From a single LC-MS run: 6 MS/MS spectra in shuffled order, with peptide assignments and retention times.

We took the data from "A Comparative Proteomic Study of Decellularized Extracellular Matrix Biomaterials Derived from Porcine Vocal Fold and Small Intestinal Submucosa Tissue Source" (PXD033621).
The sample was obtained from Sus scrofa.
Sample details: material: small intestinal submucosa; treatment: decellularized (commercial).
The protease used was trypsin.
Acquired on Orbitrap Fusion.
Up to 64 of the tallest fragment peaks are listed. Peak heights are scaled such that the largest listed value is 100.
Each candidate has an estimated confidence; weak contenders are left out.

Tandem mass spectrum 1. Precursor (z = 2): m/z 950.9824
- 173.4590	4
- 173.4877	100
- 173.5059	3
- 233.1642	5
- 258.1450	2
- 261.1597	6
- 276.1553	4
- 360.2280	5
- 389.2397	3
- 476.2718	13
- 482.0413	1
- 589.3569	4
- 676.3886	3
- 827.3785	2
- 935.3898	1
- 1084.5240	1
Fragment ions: 233.1642 = a2 | 258.1450 = y2-18 | 261.1597 = b2 | 276.1553 = y2 | 360.2280 = b3 | 389.2397 = y3 | 476.2718 = y4 | 589.3569 = y5 | 676.3886 = y6 | 827.3785 = y7 | 1084.5240 = y10
Candidate sequences:
- FIVLSQEGSLC(triox)SISIEK | 0.90
tR = 108.8 min

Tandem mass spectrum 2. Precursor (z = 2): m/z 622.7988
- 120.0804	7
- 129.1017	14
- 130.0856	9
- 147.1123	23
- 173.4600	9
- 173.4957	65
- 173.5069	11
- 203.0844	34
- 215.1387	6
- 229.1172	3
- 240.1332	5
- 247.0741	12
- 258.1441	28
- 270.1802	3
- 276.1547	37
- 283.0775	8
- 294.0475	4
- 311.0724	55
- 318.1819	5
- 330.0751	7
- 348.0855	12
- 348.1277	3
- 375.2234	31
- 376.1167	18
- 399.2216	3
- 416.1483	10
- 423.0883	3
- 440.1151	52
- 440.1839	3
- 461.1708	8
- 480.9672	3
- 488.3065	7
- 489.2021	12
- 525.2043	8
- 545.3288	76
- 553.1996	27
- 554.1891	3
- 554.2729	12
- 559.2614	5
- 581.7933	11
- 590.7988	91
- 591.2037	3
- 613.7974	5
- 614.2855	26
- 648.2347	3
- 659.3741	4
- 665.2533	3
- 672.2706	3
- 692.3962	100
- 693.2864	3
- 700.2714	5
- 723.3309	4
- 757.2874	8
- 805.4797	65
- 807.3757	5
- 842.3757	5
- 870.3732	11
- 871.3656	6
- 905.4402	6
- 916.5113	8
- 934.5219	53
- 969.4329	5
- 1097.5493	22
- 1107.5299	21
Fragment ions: 120.0804 = immonium F | 129.1017 = y1-18 | 130.0856 = y1-17 | 147.1123 = y1 | 229.1172 = int VE | 247.0741 = b2-64 | 258.1441 = y2-18 | 270.1802 = int GLV | 276.1547 = y2 | 283.0775 = a2 | 311.0724 = b2 | 318.1819 = int LFG | 375.2234 = y3 | 376.1167 = b3-64 | 399.2216 = int GLVE | 440.1151 = b3 | 488.3065 = y4 | 489.2021 = b4-64 | 525.2043 = a4 | 545.3288 = y5 | 553.1996 = b4 | 590.7988 = prec-64^2 | 613.7974 = prec-18^2 | 614.2855 = prec-17^2 | 672.2706 = a5 | 692.3962 = y6 | 693.2864 = b6-64 | 700.2714 = b5 | 757.2874 = b6 | 805.4797 = y7 | 842.3757 = a7 | 870.3732 = b7 | 905.4402 = b8-64 | 916.5113 = y8-18 | 934.5219 = y8 | 969.4329 = b8 | 1097.5493 = y9
Candidate sequences:
- M(ox)M(diox)ELFGLVEK | 0.90
tR = 80.8 min

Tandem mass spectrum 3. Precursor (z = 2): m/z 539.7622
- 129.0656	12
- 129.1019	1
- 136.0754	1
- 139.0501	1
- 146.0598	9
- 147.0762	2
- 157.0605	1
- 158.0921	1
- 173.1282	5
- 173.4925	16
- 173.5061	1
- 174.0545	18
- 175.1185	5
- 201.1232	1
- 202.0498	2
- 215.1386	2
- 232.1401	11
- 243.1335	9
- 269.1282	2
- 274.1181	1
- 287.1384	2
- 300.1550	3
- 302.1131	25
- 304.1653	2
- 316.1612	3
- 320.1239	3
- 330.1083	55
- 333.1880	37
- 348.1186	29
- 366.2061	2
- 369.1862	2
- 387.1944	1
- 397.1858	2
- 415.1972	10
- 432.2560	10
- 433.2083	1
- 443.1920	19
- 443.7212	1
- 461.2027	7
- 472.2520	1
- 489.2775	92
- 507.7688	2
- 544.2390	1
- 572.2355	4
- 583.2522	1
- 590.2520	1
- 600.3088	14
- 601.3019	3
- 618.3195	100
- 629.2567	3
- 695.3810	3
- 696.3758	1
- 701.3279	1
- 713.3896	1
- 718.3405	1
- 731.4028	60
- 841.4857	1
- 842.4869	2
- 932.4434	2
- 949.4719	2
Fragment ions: 158.0921 = y1-17 | 173.1282 = int VT-28 | 175.1185 = y1 | 201.1232 = int VT | 215.1386 = int IE-28 | 232.1401 = y2 | 243.1335 = int IE | 300.1550 = int IEG | 316.1612 = y3-17 | 320.1239 = a2 | 330.1083 = b2-18 | 333.1880 = y3 | 348.1186 = b2 | 366.2061 = y7^2 | 432.2560 = y4 | 433.2083 = a3 | 443.1920 = b3-18 | 461.2027 = b3 | 472.2520 = y5-17 | 489.2775 = y5 | 572.2355 = b4-18 | 600.3088 = y6-18 | 618.3195 = y6 | 629.2567 = b5-18 | 713.3896 = y7-18 | 731.4028 = y7 | 932.4434 = y8-17 | 949.4719 = y8
Candidate sequences:
- EW(diox)IEGVTGR | 0.90
tR = 40.9 min

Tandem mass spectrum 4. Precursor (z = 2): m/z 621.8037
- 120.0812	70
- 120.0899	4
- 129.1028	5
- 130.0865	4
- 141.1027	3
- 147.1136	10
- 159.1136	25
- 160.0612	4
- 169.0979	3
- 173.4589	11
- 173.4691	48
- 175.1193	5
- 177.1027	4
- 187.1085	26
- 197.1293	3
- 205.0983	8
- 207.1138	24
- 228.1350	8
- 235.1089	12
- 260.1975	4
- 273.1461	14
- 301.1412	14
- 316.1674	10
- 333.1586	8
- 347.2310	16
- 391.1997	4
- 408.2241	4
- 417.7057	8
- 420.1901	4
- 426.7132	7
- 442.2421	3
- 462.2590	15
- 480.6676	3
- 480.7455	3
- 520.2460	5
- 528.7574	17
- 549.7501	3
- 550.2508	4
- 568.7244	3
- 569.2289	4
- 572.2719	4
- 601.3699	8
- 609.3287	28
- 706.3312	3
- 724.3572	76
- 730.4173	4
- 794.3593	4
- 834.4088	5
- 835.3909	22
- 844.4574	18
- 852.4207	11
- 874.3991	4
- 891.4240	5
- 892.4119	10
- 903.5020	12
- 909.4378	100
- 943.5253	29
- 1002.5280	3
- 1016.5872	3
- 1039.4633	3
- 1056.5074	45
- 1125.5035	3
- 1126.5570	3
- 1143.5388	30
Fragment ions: 120.0812 = immonium F | 129.1028 = y1-18 | 130.0865 = y1-17 | 147.1136 = y1 | 159.1136 = a2 | 169.0979 = b2-18 | 177.1027 = int FG-28 | 187.1085 = b2 | 205.0983 = int FG | 207.1138 = int SF-28 | 235.1089 = int SF | 260.1975 = y2 | 316.1674 = b3-18 | 333.1586 = int FGQ | 347.2310 = y3 | 391.1997 = b4 | 417.7057 = y7-18^2 | 420.1901 = int SFGQ | 426.7132 = y7^2 | 462.2590 = y4 | 520.2460 = y9-17^2 | 528.7574 = y9^2 | 572.2719 = y10^2 | 609.3287 = y5 | 724.3572 = y6 | 834.4088 = y7-18 | 835.3909 = y7-17 | 852.4207 = y7 | 891.4240 = y8-18 | 892.4119 = y8-17 | 909.4378 = y8 | 1056.5074 = y9 | 1143.5388 = y10
Candidate sequences:
- VSFGQN(deam)FDSLK | 0.99
tR = 77.0 min

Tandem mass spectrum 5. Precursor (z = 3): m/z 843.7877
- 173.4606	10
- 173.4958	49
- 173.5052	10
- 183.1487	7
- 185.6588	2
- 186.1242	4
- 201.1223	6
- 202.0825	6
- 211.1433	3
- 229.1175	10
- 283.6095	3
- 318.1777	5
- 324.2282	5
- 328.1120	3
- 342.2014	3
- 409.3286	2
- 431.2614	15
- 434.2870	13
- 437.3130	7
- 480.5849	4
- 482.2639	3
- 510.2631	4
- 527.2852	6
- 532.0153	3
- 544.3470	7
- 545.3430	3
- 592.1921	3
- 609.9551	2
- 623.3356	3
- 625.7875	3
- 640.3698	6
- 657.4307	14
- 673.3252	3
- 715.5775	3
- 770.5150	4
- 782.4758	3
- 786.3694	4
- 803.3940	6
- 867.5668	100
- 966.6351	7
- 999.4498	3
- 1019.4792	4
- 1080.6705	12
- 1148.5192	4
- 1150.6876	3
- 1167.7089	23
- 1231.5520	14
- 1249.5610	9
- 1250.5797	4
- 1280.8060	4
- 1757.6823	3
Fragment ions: 183.1487 = int PI-28 | 201.1223 = a2 | 202.0825 = int SN | 211.1433 = int PI | 229.1175 = b2 | 318.1777 = y3 | 324.2282 = int PIL | 342.2014 = b3 | 431.2614 = y4 | 434.2870 = y8^2 | 437.3130 = int PILI | 510.2631 = b5-17 | 527.2852 = b5 | 544.3470 = y5 | 623.3356 = b6-17 | 640.3698 = b6 | 657.4307 = y6 | 770.5150 = y7 | 786.3694 = b7-17 | 803.3940 = b7 | 867.5668 = y8 | 966.6351 = y9 | 1019.4792 = b9 | 1080.6705 = y10 | 1148.5192 = b10 | 1150.6876 = y11-17 | 1167.7089 = y11 | 1231.5520 = b11-18 | 1249.5610 = b11 | 1280.8060 = y12
Candidate sequences:
- VELNALM(diox)TDETISNVPILILGNK | 0.90
tR = 128.2 min

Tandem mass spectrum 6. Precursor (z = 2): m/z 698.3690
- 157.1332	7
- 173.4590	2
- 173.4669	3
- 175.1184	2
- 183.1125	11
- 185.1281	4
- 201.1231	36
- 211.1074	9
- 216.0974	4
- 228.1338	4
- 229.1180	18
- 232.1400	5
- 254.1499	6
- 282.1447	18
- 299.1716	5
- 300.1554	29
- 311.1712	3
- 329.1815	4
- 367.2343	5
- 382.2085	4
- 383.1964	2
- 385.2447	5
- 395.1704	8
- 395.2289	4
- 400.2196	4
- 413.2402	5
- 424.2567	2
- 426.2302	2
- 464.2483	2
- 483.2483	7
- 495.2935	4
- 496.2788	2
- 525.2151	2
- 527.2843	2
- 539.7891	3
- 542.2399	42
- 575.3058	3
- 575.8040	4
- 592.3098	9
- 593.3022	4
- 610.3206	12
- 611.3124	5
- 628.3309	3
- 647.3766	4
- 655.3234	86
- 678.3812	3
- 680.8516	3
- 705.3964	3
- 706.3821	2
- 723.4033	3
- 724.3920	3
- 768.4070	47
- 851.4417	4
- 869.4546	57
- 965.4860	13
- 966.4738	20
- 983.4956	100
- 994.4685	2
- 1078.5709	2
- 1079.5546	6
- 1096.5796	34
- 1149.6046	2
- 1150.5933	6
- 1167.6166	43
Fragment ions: 157.1332 = int AL-28 | 175.1184 = y1 | 185.1281 = int AL | 201.1231 = a2 | 211.1074 = b2-18 | 216.0974 = int NT | 228.1338 = int LN | 229.1180 = b2 | 232.1400 = y2 | 282.1447 = b3-18 | 299.1716 = int ALN | 300.1554 = b3 | 311.1712 = int LNT-18 | 329.1815 = int LNT | 385.2447 = a4 | 395.1704 = y3 | 395.2289 = b4-18 | 400.2196 = int ALNT | 413.2402 = b4 | 426.2302 = y7-18^2 | 483.2483 = y8-18^2 | 525.2151 = y4-17 | 527.2843 = b5 | 539.7891 = y9-18^2 | 542.2399 = y4 | 575.3058 = y10-18^2 | 575.8040 = y10-17^2 | 610.3206 = b6-18 | 628.3309 = b6 | 655.3234 = y5 | 723.4033 = b7-18 | 724.3920 = b7-17 | 768.4070 = y6 | 851.4417 = y7-18 | 869.4546 = y7 | 965.4860 = y8-18 | 966.4738 = y8-17 | 983.4956 = y8 | 1078.5709 = y9-18 | 1079.5546 = y9-17 | 1096.5796 = y9 | 1149.6046 = y10-18 | 1150.5933 = y10-17 | 1167.6166 = y10
Candidate sequences:
- EVALNTIIFM(diox)GR | 0.90
tR = 94.9 min